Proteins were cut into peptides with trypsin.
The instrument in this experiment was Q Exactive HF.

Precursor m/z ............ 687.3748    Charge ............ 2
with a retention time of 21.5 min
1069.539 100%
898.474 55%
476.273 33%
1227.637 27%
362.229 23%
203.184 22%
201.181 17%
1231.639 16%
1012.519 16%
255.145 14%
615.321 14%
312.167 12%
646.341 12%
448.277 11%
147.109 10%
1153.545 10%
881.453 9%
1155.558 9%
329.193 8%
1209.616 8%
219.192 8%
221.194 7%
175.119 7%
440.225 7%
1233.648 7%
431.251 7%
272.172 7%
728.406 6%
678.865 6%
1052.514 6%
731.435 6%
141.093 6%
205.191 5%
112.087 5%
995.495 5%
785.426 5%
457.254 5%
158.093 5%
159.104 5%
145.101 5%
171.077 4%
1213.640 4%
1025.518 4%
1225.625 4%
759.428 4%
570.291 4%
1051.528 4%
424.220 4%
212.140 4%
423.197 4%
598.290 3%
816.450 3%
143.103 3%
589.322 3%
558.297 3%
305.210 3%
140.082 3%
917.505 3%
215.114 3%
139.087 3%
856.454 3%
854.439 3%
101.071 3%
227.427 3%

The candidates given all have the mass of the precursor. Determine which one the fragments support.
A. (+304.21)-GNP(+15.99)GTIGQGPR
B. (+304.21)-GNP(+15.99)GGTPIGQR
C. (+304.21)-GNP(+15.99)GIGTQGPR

Chosen: C ((+304.21)-GNP(+15.99)GIGTQGPR).

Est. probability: 0.90
Fragment matches: y1 at 175.119; y2 at 272.172; y3 at 329.193; y4 at 457.254; y5 at 558.297; y6 at 615.321; y7 at 728.406; y8 at 785.426; y9 at 898.474; y10 at 1012.519; b1 at 362.229; b2 at 476.273; b3 at 589.322; b4 at 646.341; b5 at 759.428; b6 at 816.450; b7 at 917.505; y1-NH3 at 158.093; y2-NH3 at 255.145; y3-NH3 at 312.167; y4-NH3 at 440.225; y6-NH3 at 598.290; y9-NH3 at 881.453; y10-NH3 at 995.495; a2 at 448.277; a5 at 731.435; precursor-NH3(2+) at 678.865; int(P(+15.99)G) at 171.077; int(P(+15.99)GIGTQ) at 570.291; immonium Q at 101.071; immonium R-NH3 at 112.087; intact tag at 305.210